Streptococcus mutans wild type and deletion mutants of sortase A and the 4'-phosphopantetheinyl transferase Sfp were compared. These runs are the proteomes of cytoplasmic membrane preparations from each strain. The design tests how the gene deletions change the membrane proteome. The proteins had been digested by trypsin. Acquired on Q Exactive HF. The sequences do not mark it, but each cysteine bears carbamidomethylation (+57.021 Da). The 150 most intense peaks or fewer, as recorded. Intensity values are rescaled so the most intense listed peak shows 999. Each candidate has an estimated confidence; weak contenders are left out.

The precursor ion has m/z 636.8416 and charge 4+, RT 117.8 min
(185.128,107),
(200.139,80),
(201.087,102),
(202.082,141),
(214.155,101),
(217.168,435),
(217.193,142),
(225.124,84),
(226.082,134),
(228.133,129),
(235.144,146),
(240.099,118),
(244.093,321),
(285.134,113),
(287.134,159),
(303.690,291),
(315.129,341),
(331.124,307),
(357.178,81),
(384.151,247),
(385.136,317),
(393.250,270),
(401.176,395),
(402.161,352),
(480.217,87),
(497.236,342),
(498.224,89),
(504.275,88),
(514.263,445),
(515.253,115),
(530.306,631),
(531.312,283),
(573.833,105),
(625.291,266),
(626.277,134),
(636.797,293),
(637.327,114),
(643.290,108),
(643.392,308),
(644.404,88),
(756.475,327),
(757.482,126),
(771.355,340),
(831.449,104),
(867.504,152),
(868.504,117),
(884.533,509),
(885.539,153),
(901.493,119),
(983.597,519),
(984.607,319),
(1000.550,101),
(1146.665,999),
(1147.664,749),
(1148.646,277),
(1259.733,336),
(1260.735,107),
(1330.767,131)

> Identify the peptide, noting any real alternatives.
TGQNLEQLSNEAIYVQLLHFVK (near certain, 99%)

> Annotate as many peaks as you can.
185.128 internal-AI, 200.139 internal-NL-CO, 201.087 internal-EA, 202.082 internal-SN, 226.082 internal-NE-H2O, 228.133 internal-NL, 244.093 internal-NE, 285.134 internal-HF, 287.134 b3, 315.129 internal-NEA, 331.124 internal-SNE, 357.178 internal-NLE, 384.151 b4-NH3, 393.250 y3, 401.176 b4, 402.161 internal-SNEA, 497.236 b5-NH3, 514.263 b5, 530.306 y4, 531.312 y4 M+1, 573.833 y9^2, 625.291 b6-H2O, 626.277 b6-NH3, 643.392 y5, 756.475 y6, 757.482 y6 M+1, 771.355 b7, 867.504 y7-NH3, 868.504 y7-NH3 M+1, 884.533 y7, 885.539 y7 M+1, 983.597 y8, 984.607 y8 M+1, 1146.665 y9, 1147.664 y9 M+1, 1259.733 y10, 1260.735 y10 M+1, 1330.767 y11